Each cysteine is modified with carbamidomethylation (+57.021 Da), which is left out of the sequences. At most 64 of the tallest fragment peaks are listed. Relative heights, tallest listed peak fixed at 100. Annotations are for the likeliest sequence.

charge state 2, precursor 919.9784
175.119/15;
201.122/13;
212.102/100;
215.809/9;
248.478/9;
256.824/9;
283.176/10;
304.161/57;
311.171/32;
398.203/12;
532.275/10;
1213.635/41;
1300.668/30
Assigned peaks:
- y1 +R, 175.119
- y2 +E, 304.161
- y4 +LD, 532.275
- y10, 1213.635
- y11 +S, 1300.668
- a2, 201.122
- int PN, 212.102
- int PNV, 311.171
- int PNVS, 398.203
Sequence: DLPNVSPDLLKDLDER, fairly high, 90%
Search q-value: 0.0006
Measured neutral mass: 1837.942 Da
Residues the ladder does not order: D1-V5, P7-D12, L13-D14

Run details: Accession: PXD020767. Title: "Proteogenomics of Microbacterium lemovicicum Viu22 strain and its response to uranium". The specimen is from Microbacterium sp. LEw-1055. Sample details: strain: Viu22. Digestion was done with trypsin. The mass spectrometer used for acquisition was Q Exactive HF.